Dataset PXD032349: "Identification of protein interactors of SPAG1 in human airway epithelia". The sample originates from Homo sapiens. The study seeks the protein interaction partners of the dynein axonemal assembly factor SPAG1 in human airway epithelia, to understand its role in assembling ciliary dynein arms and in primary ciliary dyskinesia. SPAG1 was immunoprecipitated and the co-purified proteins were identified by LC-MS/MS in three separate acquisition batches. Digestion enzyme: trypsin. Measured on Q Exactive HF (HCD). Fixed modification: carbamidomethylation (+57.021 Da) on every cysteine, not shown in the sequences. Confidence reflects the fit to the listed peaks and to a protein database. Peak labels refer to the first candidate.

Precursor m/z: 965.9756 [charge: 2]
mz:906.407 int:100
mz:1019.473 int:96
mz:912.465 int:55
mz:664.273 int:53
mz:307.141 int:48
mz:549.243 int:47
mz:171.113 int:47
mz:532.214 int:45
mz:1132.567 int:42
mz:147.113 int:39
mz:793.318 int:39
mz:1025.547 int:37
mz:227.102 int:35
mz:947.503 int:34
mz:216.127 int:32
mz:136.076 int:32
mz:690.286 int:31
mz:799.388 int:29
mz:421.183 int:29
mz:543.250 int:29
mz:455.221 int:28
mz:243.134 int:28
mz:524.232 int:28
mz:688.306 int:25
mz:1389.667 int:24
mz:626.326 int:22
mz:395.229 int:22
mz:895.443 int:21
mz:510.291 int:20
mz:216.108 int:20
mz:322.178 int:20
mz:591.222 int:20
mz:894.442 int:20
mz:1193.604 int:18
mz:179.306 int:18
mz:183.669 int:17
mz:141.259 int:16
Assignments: y1 +K = 147.113, y2 +C = 307.141, y3 +N = 421.183, y4 +Q = 549.243, y5 +D = 664.273, y6 +E = 793.318, y7 +L = 906.407, y8 +I = 1019.473, y9 +I = 1132.567, y11 +EQ = 1389.667, b1 +[+42.0106]-K = 171.113, b6 = 799.388, b7 +I = 912.465, b8 +I = 1025.547, y4-NH3 = 532.214, b3-H2O = 395.229, b7-H2O = 894.442, b7-NH3 = 895.443, LE internal = 243.134
Peptide call: [+42.0106]-KLEEEQIILEDQNCK (confidence 0.90)
Monoisotopic mass: 1929.9354 Da | Matched intensity: 65% | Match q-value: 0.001 | Taxon: Homo sapiens | Neutral mass: 1929.937 Da | Residues the ladder does not order: L2-E4, E5-Q6